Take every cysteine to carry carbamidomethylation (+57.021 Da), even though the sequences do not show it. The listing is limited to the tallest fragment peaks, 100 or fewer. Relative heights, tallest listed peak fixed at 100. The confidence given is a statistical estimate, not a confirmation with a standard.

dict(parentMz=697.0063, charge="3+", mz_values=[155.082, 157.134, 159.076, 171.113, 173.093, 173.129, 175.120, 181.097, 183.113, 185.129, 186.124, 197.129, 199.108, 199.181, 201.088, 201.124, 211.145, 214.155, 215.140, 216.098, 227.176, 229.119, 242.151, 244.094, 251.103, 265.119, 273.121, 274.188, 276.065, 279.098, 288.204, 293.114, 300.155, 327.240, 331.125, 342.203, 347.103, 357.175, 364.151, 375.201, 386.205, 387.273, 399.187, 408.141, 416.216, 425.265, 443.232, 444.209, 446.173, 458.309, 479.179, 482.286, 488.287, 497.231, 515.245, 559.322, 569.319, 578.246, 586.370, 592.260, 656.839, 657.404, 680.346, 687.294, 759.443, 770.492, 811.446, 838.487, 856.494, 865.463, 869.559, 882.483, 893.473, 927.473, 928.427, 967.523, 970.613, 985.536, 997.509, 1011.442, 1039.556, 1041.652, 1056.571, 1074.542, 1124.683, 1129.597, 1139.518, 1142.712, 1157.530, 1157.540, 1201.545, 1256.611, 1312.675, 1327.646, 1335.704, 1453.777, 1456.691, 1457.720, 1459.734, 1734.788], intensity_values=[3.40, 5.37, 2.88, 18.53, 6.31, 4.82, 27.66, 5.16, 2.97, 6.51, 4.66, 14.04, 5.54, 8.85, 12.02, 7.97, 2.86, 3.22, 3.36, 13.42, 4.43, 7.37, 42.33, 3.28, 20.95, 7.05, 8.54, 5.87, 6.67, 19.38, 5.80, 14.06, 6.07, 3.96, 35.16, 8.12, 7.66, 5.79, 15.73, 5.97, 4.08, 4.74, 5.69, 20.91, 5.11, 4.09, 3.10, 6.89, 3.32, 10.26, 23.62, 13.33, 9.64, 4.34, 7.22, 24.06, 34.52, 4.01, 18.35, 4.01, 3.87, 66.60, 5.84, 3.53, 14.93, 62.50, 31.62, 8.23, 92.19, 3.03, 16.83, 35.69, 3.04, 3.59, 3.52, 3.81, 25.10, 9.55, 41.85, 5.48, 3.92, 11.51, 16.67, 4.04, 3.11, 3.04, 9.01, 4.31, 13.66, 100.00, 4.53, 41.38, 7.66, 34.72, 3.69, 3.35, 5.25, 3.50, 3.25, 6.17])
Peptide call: GALLDYEAVCDALESGHLR (confidence 99%)
Mods: only the fixed ones; Elemental formula: C89H141N25O31S; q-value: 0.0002; Organism: Streptomyces rimosus; Order not fixed by the main ion series: G1-L3, D5-Y6, L13-E14
What each peak is: 175.12 y1 +R, 288.20 y2 +L, 425.27 y3 +H, 482.29 y4 +G, 569.32 y5 +S, 811.45 y7 +LE, 882.48 y8 +A, 997.51 y9 +D, 1157.54 y10 +C, 1256.61 y11 +V, 1327.65 y12 +A, 1456.69 y13 +E, 1734.79 y15 +DY, 242.15 b3 +GAL, 680.35 y6-H2O, 865.46 y8-NH3, 214.16 a3, 300.16 int EAV, 342.20 int LLD, 347.10 int CDA, 364.15 int YEA, 408.14 int DYE, 446.17 int AVCD, 479.18 int DYEA

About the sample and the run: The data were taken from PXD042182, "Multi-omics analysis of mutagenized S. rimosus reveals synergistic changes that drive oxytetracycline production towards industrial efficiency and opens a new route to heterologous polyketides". Biological source: Streptomyces rimosus subsp. rimosus. Sample details: material: cells. Proteolysis was carried out with trypsin. For these measurements the instrument was Q Exactive HF. Fragment m/z values are singly charged equivalents where a charge could be assigned, and as recorded otherwise.